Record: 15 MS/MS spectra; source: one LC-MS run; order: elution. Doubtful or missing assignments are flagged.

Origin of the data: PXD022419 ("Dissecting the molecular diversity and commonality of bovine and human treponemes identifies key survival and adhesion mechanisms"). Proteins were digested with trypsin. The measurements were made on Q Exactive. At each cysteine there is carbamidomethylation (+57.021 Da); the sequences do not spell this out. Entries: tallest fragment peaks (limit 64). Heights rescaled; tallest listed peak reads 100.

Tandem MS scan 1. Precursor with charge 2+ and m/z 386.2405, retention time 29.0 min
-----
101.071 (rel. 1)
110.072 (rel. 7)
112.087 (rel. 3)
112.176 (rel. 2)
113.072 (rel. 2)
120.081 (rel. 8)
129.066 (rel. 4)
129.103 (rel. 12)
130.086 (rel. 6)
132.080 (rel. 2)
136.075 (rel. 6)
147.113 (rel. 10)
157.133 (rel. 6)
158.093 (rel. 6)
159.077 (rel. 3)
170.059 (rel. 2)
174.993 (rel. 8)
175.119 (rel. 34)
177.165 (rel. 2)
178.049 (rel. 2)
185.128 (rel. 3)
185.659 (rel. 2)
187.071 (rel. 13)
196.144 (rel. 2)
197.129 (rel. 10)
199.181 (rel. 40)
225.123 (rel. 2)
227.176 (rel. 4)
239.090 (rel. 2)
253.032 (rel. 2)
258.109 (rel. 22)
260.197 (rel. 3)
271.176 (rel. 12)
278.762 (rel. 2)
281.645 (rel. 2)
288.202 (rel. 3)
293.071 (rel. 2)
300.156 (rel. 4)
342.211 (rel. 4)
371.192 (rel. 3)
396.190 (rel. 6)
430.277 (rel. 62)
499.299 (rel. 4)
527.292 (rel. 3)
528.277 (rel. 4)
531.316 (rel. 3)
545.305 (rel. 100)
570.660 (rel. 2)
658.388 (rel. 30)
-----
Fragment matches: 175.119 y1; 288.202 y2; 430.277 y4; 545.305 y5; 658.388 y6; 227.176 b2; 158.093 y1-NH3; 271.176 y2-NH3; 342.211 y3-NH3; 527.292 y5-H2O; 528.277 y5-NH3; 199.181 a2; 157.133 internal AI-CO; 159.077 internal DA-CO; 185.128 internal AI; 187.071 internal DA; 258.109 internal DAA; 300.156 internal IDA; 371.192 internal IDAA; 112.087 immonium R-NH3
Match: IIDAAIR - high, 85%
Chemical formula: C34H62N10O10 | Precursor error: +1.8 ppm | Bond coverage: 5 of 6 | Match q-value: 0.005 | Precursor neutral mass: 770.466 Da

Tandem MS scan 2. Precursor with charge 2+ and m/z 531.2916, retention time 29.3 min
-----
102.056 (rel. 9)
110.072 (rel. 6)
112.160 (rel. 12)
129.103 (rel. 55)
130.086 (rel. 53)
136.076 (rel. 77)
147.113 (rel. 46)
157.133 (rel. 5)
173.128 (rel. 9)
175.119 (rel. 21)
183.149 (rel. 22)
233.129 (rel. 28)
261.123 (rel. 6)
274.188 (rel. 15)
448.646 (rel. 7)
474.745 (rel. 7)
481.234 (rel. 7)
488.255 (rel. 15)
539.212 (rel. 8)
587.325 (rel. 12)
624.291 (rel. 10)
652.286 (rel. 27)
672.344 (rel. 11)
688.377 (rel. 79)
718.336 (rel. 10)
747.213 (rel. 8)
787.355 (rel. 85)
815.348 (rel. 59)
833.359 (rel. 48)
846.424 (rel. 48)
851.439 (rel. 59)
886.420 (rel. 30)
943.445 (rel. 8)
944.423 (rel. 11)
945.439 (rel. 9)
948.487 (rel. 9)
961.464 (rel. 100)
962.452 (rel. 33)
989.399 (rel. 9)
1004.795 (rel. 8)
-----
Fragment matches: 175.119 y1; 488.255 y4; 587.325 y5; 688.377 y6; 851.439 y7; 948.487 y8; 474.745 y8^2+; 183.149 a2; 136.076 immonium Y
Match: LPYTVQNAR - high, 95%
Chemical formula: C47H76N14O14 | Precursor error: +2.0 ppm | Bond coverage: 6 of 8 | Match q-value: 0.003 | Precursor neutral mass: 1060.569 Da

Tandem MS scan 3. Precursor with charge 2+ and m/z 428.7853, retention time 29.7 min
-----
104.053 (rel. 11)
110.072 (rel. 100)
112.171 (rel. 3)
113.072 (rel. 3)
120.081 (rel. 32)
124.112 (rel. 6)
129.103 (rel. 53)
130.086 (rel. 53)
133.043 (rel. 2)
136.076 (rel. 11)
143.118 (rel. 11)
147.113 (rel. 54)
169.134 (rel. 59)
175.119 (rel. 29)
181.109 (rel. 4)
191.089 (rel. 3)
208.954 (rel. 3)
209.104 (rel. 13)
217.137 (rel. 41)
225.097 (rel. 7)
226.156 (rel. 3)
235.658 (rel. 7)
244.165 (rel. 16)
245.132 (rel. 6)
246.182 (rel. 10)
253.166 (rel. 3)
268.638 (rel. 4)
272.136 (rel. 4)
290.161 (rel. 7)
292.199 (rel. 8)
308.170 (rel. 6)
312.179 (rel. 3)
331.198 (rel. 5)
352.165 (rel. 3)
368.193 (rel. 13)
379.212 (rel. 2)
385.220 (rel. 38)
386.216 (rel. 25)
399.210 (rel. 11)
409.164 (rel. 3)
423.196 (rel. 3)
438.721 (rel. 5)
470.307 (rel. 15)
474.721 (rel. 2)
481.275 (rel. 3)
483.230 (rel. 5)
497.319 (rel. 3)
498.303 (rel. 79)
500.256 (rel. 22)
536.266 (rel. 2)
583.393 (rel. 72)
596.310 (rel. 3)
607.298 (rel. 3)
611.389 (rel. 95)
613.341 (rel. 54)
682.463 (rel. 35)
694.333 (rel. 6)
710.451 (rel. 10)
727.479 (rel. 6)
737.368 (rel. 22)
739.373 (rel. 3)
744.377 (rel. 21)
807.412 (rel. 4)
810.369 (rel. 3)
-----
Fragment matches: 147.113 y1; 246.182 y2; 385.220 b3; 498.303 b4; 611.389 b5; 710.451 b6; 129.103 y1-H2O; 130.086 y1-NH3; 253.166 b2-NH3; 368.193 b3-NH3; 481.275 b4-NH3; 470.307 a4; 583.393 a5; 682.463 a6
Match: IRDLIVK - very low, 30%
Precursor neutral mass: 855.556 Da
Likely co-fragmented peptide: GLHAVLSAHSHR (3+), giving 175.119 y1; 308.170 b3; 312.179 y2; 379.212 b4; 399.210 y3; 536.266 y4; 694.333 y6

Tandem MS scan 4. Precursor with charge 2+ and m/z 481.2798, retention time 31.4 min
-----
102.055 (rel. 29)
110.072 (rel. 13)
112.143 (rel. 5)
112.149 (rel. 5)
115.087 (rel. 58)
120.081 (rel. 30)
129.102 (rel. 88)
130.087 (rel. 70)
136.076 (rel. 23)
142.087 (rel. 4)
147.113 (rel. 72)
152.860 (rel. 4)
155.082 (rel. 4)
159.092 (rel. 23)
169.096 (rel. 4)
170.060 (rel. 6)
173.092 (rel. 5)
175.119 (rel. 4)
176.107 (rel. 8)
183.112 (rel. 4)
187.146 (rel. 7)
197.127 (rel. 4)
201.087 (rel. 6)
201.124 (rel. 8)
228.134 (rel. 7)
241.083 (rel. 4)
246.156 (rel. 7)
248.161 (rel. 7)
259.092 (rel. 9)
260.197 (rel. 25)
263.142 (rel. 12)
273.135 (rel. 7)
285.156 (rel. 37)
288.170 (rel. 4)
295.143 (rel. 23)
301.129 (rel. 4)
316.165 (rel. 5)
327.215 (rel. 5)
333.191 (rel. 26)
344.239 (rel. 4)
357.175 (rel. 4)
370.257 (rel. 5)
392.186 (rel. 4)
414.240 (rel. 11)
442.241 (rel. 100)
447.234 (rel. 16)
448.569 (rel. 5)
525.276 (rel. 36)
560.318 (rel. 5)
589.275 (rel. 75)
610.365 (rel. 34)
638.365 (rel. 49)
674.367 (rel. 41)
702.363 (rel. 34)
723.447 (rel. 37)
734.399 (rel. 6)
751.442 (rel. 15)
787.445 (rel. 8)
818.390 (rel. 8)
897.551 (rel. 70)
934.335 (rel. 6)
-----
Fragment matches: 147.113 y1; 260.197 y2; 327.215 b3; 442.241 b4; 589.275 b5; 295.143 b5^2+; 702.363 b6; 129.102 y1-H2O; 130.087 y1-NH3; 787.445 y7-H2O; 525.276 b5-CH4SO; 638.365 b6-CH4SO; 751.442 b7-CH4SO; 674.367 a6
Match: RAVDM(ox)LLK - high, 90%
Chemical formula: C41H76N12O12S | Precursor error: +2.5 ppm | Bond coverage: 5 of 7 | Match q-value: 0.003 | Precursor neutral mass: 960.545 Da

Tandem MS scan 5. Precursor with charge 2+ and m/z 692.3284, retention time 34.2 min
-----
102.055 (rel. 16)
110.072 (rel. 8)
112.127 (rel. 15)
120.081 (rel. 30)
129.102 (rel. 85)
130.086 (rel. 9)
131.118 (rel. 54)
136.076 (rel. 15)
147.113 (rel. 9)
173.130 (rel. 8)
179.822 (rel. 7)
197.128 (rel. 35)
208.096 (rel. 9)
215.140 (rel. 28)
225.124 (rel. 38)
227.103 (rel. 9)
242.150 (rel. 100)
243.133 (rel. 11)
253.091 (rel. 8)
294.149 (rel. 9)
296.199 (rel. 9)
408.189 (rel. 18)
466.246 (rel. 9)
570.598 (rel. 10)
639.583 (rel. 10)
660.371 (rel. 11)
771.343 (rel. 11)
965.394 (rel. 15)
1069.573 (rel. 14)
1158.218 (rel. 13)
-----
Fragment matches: 147.113 y1; 294.149 y2; 408.189 y3; 771.343 y6; 242.150 b2; 129.102 y1-H2O; 130.086 y1-NH3; 225.124 b2-NH3; 102.055 immonium E; 136.076 immonium Y
Match: LQIEEAYENM(ox)K - high, 90%
Chemical formula: C59H94N14O22S | Precursor error: +2.5 ppm | Bond coverage: 5 of 10 | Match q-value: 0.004 | Precursor neutral mass: 1382.642 Da

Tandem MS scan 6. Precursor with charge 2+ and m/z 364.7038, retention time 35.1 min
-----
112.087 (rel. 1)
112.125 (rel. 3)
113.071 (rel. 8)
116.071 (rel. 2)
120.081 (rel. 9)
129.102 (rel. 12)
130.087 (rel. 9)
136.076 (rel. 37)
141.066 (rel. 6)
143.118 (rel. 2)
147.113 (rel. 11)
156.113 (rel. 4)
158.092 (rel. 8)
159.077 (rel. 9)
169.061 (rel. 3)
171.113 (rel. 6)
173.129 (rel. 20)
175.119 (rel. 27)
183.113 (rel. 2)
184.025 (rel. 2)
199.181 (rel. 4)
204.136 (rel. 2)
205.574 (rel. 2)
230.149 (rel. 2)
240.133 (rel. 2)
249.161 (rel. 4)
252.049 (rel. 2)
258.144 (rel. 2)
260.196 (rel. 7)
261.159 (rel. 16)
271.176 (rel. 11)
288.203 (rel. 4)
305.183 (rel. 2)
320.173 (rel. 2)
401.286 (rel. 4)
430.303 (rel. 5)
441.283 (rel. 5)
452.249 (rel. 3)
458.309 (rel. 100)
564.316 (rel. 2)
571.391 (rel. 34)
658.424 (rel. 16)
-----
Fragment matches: no ion series assigned
Match: unassigned
Precursor neutral mass: 727.393 Da

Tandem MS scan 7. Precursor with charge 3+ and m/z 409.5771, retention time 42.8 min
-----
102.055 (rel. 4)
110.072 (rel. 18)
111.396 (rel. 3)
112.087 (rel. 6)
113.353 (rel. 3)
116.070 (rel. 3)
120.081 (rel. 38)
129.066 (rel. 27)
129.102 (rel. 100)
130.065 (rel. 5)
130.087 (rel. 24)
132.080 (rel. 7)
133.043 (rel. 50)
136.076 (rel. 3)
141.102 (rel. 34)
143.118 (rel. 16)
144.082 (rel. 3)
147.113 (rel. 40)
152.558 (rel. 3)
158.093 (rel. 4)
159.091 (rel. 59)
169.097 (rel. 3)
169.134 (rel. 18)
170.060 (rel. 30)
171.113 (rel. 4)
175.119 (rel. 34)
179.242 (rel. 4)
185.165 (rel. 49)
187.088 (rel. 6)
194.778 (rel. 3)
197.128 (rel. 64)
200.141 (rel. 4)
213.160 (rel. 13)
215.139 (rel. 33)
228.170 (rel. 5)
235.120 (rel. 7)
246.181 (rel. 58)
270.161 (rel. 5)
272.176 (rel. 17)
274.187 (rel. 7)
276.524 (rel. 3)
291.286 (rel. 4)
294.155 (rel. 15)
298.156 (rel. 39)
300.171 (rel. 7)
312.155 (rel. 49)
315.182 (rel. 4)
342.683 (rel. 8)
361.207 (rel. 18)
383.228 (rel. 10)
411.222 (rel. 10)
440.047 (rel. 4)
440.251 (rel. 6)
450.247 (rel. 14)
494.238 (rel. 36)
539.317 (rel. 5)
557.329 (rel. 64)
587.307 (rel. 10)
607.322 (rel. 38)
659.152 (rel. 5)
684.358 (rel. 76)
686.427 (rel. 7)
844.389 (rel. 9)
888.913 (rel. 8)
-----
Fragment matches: 147.113 y1; 246.181 y2; 361.207 y3; 557.329 y5; 129.102 y1-H2O; 130.087 y1-NH3; 228.170 y2-H2O; 539.317 y5-H2O; 270.161 y5-H2O^2+; 102.055 a1; 215.139 a2; 312.155 internal PVD; 411.222 internal PVDV; 440.251 internal KPVD; 159.091 immonium W
Match: EILWKPVDVK - moderate, 80%
Precursor neutral mass: 1225.709 Da
Likely co-fragmented peptide: VLGLCPHFQR (3+), giving 175.119 y1; 213.160 b2; 450.247 y3; 587.307 y4; 684.358 y5; 844.389 y6

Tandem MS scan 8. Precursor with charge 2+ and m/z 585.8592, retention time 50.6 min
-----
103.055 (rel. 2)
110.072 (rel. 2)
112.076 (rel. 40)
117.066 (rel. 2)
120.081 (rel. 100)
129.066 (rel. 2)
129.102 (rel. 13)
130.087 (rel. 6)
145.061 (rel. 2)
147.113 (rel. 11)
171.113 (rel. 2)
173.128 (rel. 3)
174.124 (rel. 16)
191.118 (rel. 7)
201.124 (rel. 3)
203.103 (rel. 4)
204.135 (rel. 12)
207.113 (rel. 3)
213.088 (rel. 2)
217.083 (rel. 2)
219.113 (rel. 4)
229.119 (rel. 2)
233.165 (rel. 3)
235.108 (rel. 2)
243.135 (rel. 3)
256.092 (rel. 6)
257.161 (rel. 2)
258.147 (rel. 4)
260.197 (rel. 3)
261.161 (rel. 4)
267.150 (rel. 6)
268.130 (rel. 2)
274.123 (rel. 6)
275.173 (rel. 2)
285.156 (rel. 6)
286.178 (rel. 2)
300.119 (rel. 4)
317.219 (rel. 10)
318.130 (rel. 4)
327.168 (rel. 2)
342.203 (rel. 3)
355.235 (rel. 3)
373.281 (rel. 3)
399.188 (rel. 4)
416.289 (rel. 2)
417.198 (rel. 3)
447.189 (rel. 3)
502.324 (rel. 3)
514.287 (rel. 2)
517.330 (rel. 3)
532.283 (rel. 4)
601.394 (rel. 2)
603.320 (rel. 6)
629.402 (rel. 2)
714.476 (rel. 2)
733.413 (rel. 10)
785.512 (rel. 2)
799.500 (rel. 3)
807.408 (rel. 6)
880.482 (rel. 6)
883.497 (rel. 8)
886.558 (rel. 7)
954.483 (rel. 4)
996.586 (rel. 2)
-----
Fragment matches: 147.113 y1; 601.394 y5; 714.476 y6; 229.119 b2; 342.203 b3; 129.102 y1-H2O; 130.087 y1-NH3; 201.124 a2
Match: EVIDIKVLNK - low, 55%
Precursor neutral mass: 1169.704 Da
Likely co-fragmented peptide: GSFFSETVLGK (2+), giving 145.061 b2; 204.135 y2; 317.219 y3; 416.289 y4; 733.413 y7; 880.482 y8

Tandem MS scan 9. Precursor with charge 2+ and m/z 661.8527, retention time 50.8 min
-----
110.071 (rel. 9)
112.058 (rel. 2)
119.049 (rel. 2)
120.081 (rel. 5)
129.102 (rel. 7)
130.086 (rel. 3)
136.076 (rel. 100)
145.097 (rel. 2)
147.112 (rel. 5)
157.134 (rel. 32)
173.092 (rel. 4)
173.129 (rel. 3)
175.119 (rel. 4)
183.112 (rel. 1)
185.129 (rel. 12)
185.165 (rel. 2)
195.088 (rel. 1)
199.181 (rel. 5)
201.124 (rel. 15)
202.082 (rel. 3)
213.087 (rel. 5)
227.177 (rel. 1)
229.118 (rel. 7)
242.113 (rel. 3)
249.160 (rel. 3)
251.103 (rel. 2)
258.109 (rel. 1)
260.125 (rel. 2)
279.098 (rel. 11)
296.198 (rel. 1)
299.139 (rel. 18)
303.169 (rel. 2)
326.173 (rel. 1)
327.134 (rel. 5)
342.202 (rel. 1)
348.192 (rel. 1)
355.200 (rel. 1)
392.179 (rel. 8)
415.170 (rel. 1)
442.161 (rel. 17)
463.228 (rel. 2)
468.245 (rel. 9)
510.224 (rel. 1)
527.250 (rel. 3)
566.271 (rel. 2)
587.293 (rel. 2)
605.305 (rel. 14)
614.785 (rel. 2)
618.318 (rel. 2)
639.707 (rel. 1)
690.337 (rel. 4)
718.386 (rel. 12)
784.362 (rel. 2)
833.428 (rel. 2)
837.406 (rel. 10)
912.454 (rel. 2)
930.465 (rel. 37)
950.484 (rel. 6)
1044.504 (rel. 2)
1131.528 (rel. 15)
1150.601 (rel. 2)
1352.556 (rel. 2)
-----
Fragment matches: 175.119 y1; 690.337 y6; 837.406 y7; 950.484 y8; 1150.601 y10; 173.092 b2; 260.125 b3; 242.113 b3-H2O; 355.200 b4-H2O; 145.097 a2; 120.081 immonium F
Match: TASLIFGTEIDR - high, 90%
Chemical formula: C58H95N15O20 | Precursor error: +2.3 ppm | Bond coverage: 6 of 11 | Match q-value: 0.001 | Precursor neutral mass: 1321.691 Da
Likely co-fragmented peptide: ALYYDLISNPDIHGTYK (3+), giving 147.112 y1; 185.129 b2; 348.192 b3; 468.245 y4; 605.305 y5; 718.386 y6; 930.465 y8; 1044.504 y9

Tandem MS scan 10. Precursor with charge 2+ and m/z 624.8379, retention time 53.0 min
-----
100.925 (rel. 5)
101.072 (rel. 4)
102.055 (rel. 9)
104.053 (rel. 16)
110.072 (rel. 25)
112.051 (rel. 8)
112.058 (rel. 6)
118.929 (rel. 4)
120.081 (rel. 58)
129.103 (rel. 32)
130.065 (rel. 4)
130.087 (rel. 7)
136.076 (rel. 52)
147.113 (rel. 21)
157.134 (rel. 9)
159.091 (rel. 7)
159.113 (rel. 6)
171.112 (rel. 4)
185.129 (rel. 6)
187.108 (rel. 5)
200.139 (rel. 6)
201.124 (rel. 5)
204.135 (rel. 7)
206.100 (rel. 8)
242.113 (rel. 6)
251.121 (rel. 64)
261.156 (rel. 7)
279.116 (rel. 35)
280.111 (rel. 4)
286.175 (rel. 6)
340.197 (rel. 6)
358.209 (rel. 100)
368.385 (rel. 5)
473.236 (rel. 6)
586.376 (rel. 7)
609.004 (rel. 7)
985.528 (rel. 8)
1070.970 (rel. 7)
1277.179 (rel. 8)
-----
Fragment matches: 147.113 y1; 204.135 y2; 261.156 y3; 358.209 y4; 473.236 y5; 279.116 b2; 129.103 y1-H2O; 130.087 y1-NH3; 187.108 y2-NH3; 340.197 y4-H2O; 251.121 a2; 286.175 internal VSV; 104.053 immonium M; 120.081 immonium F
Match: MFVSVVIDPGGK - high, 95%
Chemical formula: C57H93N13O16S | Precursor error: +2.3 ppm | Bond coverage: 6 of 11 | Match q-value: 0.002 | Precursor neutral mass: 1247.661 Da

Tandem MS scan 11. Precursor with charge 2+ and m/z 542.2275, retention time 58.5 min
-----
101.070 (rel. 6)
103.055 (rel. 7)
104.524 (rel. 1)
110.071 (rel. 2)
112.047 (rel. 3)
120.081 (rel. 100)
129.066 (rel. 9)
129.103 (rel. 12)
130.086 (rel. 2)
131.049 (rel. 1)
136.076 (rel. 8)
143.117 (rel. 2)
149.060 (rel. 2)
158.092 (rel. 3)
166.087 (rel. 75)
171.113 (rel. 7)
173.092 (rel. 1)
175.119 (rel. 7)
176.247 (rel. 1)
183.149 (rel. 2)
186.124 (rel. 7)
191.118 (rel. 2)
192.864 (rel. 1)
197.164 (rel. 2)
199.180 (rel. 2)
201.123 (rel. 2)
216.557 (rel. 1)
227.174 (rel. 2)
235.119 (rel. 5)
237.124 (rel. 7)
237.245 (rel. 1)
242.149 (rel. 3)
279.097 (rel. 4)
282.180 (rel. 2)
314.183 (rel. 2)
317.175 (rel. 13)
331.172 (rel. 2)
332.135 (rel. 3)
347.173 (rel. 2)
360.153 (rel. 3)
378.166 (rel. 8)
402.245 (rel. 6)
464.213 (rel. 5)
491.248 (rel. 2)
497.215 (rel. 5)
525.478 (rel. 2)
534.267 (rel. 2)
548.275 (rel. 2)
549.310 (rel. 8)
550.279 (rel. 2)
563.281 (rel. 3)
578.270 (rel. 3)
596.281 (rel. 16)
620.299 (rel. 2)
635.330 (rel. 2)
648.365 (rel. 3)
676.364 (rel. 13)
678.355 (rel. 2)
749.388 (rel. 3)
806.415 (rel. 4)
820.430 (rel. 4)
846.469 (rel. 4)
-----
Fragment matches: no ion series assigned
Match: no peptide assigned
Precursor neutral mass: 1082.440 Da
Part of the spectrum fits: HPDFVPLAAEFAVGR (3+), giving 175.119 y1; 235.119 b2; 402.245 y4; 497.215 b4; 596.281 b5; 678.355 y6; 806.415 b7; 820.430 y8

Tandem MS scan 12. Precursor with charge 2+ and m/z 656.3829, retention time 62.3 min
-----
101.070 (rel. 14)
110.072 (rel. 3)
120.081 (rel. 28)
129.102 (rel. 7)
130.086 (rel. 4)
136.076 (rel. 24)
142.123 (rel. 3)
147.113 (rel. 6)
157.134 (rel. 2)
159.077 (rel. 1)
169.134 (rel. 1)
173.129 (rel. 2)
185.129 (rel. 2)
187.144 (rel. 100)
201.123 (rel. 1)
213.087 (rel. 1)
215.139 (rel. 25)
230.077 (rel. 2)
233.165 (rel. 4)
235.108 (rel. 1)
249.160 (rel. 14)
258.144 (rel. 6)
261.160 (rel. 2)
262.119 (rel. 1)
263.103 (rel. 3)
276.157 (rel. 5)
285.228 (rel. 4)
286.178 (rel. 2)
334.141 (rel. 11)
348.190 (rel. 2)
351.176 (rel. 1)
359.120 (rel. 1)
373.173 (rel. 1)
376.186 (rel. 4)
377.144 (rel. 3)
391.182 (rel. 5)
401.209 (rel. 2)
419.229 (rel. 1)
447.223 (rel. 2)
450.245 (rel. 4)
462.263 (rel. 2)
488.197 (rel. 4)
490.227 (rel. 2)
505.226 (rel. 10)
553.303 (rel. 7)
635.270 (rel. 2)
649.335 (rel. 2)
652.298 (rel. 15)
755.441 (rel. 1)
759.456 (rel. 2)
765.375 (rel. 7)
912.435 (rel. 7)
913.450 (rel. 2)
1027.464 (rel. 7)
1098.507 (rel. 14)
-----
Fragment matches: 147.113 y1; 462.263 y4; 759.456 y7; 553.303 b4; 129.102 y1-H2O; 130.086 y1-NH3; 249.160 a2; 136.076 immonium Y
Match: LYYLAIIDTVK - low, 40%
Precursor neutral mass: 1310.751 Da
Likely co-fragmented peptide: TLADFLFNDEK (2+), giving 215.139 b2; 276.157 y2; 286.178 b3; 391.182 y3; 505.226 y4; 652.298 y5; 765.375 y6; 1098.507 y9

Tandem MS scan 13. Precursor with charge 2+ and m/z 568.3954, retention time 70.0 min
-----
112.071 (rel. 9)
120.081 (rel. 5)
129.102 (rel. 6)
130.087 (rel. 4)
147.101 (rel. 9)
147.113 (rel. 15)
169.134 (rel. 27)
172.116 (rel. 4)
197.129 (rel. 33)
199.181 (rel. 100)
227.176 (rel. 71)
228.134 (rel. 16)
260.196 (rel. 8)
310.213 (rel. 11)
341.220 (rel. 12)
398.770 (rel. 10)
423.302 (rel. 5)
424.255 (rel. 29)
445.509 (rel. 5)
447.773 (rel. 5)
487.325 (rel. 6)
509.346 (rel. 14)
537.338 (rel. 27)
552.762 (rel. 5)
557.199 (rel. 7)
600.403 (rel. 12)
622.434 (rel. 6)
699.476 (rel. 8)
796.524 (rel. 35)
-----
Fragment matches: 147.113 y1; 260.196 y2; 487.325 y4; 600.403 y5; 699.476 y6; 796.524 y7; 398.770 y7^2+; 227.176 b2; 129.102 y1-H2O; 130.087 y1-NH3; 199.181 a2; 169.134 internal PV-CO; 197.129 internal PV; 228.134 internal IN; 310.213 internal LPV; 341.220 internal INL; 424.255 internal PVIN; 537.338 internal PVINL
Match: ILLPVINLLK - very high, 99%
Chemical formula: C56H102N12O12 | Precursor error: +2.0 ppm | Bond coverage: 7 of 9 | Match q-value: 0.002 | Precursor neutral mass: 1134.776 Da

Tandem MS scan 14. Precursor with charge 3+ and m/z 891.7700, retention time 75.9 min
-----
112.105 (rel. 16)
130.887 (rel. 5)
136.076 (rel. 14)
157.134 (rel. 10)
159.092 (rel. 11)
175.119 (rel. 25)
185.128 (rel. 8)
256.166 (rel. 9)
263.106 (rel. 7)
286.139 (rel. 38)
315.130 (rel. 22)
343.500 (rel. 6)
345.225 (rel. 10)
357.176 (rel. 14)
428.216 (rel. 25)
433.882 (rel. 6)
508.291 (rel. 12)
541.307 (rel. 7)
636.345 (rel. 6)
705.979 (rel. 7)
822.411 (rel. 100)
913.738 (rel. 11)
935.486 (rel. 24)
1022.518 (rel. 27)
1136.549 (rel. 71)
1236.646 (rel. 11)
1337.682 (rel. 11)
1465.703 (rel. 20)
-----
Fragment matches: no ion series assigned
Match: unassigned
Precursor neutral mass: 2672.288 Da
Part of the spectrum fits: GDIAALYTDGMVETVNSLGEQYGIR (3+), giving 175.119 y1; 286.139 b3; 345.225 y3; 357.176 b4; 428.216 b5; 508.291 y4; 636.345 y5; 822.411 y7

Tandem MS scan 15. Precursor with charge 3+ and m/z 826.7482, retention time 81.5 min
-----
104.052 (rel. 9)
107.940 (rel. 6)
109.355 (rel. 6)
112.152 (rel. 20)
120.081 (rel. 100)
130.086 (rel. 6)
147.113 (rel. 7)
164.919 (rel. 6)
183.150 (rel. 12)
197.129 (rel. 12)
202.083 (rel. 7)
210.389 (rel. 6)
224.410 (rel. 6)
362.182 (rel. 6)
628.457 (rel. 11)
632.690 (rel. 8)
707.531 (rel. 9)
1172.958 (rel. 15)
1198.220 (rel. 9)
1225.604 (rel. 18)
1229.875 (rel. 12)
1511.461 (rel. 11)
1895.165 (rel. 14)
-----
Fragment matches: no ion series assigned
Match: no reliable match
Precursor neutral mass: 2477.223 Da